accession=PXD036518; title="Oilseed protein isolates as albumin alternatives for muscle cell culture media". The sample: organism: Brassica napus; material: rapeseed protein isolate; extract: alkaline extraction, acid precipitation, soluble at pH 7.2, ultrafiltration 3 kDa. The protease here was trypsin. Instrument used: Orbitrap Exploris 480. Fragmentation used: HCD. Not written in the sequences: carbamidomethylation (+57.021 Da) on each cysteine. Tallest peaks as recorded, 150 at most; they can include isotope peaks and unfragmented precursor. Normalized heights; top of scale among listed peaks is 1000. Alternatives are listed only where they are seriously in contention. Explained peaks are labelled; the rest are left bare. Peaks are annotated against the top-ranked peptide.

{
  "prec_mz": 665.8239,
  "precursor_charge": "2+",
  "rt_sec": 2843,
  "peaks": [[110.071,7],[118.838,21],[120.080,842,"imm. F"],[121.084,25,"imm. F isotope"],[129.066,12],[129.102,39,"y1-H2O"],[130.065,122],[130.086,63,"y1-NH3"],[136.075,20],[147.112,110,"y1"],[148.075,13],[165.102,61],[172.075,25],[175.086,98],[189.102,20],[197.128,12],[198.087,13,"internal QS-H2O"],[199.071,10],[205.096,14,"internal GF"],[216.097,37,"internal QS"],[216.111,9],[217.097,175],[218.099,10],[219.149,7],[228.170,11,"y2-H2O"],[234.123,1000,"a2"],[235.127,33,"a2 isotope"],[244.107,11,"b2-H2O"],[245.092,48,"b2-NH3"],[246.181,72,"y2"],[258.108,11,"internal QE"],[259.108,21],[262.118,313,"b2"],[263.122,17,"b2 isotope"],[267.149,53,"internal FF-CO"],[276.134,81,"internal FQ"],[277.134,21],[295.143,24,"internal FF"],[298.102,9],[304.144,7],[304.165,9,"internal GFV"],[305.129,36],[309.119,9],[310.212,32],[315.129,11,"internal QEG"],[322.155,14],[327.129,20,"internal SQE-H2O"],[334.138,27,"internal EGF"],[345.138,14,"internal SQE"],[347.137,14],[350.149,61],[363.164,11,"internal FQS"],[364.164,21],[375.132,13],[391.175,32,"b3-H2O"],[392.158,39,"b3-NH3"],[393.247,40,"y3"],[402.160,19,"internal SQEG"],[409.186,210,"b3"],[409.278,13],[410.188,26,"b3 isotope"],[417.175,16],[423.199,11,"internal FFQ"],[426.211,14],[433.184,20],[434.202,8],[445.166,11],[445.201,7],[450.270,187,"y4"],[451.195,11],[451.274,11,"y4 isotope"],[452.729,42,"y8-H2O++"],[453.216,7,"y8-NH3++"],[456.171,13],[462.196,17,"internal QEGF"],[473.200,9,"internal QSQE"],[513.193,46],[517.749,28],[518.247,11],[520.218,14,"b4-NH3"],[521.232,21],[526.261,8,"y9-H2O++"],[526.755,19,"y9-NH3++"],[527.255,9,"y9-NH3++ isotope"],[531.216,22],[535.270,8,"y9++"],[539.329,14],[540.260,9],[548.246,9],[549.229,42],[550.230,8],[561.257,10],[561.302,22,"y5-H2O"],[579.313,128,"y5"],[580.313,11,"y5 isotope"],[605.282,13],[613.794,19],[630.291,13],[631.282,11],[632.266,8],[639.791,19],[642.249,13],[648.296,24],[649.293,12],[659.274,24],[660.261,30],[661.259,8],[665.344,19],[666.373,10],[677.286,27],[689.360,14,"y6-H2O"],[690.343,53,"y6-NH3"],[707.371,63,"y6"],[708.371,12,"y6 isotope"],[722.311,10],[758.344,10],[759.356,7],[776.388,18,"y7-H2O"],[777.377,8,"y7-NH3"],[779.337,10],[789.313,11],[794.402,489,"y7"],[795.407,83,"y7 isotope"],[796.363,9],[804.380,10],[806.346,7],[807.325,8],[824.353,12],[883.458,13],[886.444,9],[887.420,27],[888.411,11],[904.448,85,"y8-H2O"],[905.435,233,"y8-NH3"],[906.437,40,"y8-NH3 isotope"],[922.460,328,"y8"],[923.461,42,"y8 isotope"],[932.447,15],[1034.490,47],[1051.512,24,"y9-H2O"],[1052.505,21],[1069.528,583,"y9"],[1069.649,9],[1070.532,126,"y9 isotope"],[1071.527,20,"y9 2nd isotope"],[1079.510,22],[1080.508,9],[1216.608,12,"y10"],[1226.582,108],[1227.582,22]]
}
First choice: NFFQSQEGFVK (prob. 99%)
PTMs: none; Chemical formula: C62H87N15O18; Backbone bonds with an ion: 10 of 10; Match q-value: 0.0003; From protein: BnaCnng28630D protein (BnaCnng28630D, A0A078J095); Organism: Brassica napus; Precursor neutral mass: 1329.633 Da; Residues whose order the peaks leave open: none